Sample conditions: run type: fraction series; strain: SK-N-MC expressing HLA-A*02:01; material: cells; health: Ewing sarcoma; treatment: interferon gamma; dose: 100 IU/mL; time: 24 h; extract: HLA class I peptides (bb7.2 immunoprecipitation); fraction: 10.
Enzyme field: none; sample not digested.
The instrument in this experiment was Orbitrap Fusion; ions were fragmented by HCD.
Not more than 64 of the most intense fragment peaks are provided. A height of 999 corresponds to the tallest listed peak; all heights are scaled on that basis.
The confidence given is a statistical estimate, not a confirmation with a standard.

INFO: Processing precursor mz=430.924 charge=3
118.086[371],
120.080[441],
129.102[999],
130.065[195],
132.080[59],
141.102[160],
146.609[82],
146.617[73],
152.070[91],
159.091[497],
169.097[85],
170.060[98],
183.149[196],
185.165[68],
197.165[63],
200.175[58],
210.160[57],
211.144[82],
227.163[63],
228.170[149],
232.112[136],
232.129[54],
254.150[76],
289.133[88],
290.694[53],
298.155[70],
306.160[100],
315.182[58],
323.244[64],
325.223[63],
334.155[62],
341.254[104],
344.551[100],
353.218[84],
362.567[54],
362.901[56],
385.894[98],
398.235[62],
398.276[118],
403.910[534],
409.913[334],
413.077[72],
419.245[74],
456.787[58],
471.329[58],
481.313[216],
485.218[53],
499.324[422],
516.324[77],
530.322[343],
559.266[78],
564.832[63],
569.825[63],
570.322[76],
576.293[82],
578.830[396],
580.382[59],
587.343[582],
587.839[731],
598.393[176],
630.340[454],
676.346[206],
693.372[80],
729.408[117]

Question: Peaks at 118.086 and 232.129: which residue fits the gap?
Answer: The peaks are 114.043 apart, matching asparagine (N) with residue mass 114.043.

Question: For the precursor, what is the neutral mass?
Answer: 1289.750 Da, i.e. (m/z − 1.00728) × 3.

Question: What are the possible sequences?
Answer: KVLGTVKWFNV (prob. 0.99)

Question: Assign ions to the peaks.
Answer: {"b10^2": 587.343, "imm W": 159.091, "imm F": 120.080, "b5": 499.324, "b10-NH3^2": 578.830, "y1": 118.086, "b9^2": 530.322, "b5-H2O": 481.313, "y5-NH3": 676.346, "b6": 598.393, "b2": 228.170, "b4": 398.276, "b3": 341.254, "int(WF-CO)": 306.160, "b2-NH3": 211.144, "int(KWFN)": 576.293, "y5": 693.372, "b3-H2O": 323.244, "int(WF)": 334.155, "b6-H2O": 580.382, "a5": 471.329, "int(KW)": 315.182, "b8^2": 456.787, "a2": 200.175, "b2-H2O": 210.160, "y2": 232.129, "b6-H2O^2": 290.694}

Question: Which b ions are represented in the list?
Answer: b2, b3, b4, b5, b6, b8, b9 and b10.

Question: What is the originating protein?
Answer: Y-box-binding protein 1 (YBX1, P67809), residues 58 to 68 (not unique: other genes encoding it, 1).

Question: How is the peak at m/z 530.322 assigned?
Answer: Assignment for m/z 530.322: b9^2, i.e. the first 9 residues (KVLGTVKWF), charge 2+.